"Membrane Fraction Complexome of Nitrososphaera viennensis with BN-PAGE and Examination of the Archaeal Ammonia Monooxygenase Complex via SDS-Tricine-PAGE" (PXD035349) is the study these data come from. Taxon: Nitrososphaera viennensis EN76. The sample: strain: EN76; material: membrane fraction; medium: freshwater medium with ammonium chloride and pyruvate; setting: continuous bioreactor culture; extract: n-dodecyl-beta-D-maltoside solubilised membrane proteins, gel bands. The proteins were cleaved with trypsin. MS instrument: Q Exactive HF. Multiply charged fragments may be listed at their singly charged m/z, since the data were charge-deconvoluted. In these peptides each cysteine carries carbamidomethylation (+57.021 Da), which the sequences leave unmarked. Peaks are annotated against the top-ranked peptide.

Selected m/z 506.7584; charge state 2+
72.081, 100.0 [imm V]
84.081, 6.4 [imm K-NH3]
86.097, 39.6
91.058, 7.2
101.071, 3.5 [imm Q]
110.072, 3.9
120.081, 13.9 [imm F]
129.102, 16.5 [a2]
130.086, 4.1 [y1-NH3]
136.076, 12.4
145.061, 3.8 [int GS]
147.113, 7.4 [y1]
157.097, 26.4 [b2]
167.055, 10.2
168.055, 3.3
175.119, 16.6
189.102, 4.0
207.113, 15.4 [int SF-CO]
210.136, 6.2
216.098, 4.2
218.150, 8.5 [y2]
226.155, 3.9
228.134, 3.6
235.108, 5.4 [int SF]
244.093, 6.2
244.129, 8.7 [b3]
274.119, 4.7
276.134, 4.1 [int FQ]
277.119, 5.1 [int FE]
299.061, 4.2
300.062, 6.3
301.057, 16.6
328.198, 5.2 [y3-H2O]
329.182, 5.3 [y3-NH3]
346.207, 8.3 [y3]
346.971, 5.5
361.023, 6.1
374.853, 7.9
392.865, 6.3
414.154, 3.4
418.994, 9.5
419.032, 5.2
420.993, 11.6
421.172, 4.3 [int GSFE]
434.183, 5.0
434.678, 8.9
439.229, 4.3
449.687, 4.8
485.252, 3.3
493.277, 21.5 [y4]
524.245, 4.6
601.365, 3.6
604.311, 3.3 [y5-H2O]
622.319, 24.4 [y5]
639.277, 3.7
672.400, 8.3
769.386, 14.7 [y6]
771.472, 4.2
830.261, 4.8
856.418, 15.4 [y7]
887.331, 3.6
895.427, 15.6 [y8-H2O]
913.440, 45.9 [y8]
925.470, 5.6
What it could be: {"VGSFEFQAK": 0.99}
Modifications: none | Molecular formula: C47H69N11O14 | Theoretical neutral mass: 1011.5025 Da | Error: -0.3 ppm | Protein: dolichyl-phosphooligosaccharide-protein glycotransferase (NVIE_025270, A0A060HUN4) | Order not shown by the fragments: none